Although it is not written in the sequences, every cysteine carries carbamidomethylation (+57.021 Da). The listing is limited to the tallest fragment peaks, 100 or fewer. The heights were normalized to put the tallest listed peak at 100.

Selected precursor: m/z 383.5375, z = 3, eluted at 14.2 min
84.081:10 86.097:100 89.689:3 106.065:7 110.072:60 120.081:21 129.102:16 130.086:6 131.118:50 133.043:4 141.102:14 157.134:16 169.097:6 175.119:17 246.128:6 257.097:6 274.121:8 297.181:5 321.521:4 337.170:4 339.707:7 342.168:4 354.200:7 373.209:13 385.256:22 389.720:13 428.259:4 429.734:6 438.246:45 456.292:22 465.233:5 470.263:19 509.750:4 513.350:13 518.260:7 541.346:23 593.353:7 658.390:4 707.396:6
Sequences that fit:
- LCPANHAPLR, probability 99%
Molecular formula: C49H81N17O13S; Calculated monoisotopic mass: 1147.5920 Da; Mass error: -1.2 ppm; Explained intensity: 61%; Bonds covered: 8 of 9; Protein match: Catenin beta-1 (CTNNB1, P35222); Position in protein: 519-528; Taxon: Homo sapiens; Neutral mass: 1147.591 Da
Interpreted peaks: immonium L/I 86.10, immonium H 110.07, immonium C(cam) 133.04, PA-CO internal 141.10, PA internal 169.10, y1 175.12, a2 246.13, b2 274.12, y5²⁺ 297.18, y6²⁺ 354.20, y3 385.26, y7²⁺ 389.72, y8-NH3²⁺ 429.73, y8²⁺ 438.25, y4 456.29, y9-NH3²⁺ 509.75, y9²⁺ 518.26, y5 593.35, y6 707.40

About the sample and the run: In terms of species, the sample is from Homo sapiens. Sample conditions: run type: fraction series; strain: Hep3B; material: cells; health: hepatocellular carcinoma; method: Q Exactive, data-dependent LC-MS/MS; fraction: fraction 5. Fragmentation technique: HCD.